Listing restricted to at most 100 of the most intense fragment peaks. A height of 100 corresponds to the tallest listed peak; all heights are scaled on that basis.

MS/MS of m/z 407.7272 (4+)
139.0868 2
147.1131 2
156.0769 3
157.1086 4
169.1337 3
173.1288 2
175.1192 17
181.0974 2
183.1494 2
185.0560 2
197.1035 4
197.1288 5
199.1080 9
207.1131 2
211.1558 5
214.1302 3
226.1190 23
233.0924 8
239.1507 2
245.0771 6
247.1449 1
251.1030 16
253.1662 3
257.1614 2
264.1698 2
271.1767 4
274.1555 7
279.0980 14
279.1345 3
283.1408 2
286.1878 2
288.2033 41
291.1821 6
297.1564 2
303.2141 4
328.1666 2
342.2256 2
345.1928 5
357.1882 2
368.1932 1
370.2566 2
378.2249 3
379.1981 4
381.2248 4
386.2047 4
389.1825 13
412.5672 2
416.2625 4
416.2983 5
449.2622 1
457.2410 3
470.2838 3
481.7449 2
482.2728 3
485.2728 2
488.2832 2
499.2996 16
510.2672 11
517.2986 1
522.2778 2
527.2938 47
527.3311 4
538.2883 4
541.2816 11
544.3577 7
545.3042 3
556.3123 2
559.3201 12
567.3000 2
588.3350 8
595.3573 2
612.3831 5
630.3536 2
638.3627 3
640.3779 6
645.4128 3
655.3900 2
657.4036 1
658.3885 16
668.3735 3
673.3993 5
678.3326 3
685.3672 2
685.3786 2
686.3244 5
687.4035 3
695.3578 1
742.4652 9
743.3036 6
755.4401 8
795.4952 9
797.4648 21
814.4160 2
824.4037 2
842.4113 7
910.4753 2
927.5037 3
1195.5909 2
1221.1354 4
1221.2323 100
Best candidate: GRKQNEELEQIRK
Conf.: 90%
PTMs: none
Precursor error: -0.3 ppm
Intensity explained: 10%
Bond coverage: 10 of 12
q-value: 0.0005
Protein: Troponin T (mup-2, Q27371)
Protein positions: 343-355
Organism: Caenorhabditis elegans
Precursor neutral mass: 1626.880 Da
Cleavage: one end was not made by the enzyme
Order taken from the database: G1-R2, N5-E6
Ion assignments:
147.1131	y1+
303.2141	y2+
416.2983	y3+
544.3577	y4+
673.3993	y5+
214.1302	b2+
342.2256	b3+
470.2838	b4+
357.1882	b6++
842.4113	b7+
286.1878	y2-NH3+
527.3311	y4-NH3+
264.1698	y4-NH3++
655.3900	y5-H2O+
449.2622	y7-H2O++
197.1035	b2-NH3+
567.3000	b5-NH3+
695.3578	b6-H2O+
824.4037	b7-H2O+
814.4160	a7+

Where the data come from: The sample material stems from Caenorhabditis elegans. Conditions of this sample: strain: syp-4::ha(ie29); gfp::cosa-1(meIs8); genotype: HA-tagged SYP-4, GFP-tagged COSA-1; material: meiotic nuclei from germline; time: young adult (48 hours after L1); medium: peptone-enriched nematode growth medium with E. coli OP50; treatment: bait: anti-HA antibody (SYP-4::HA); extract: anti-HA immunoprecipitation, in-gel digestion. Digestion protease: chymotrypsin.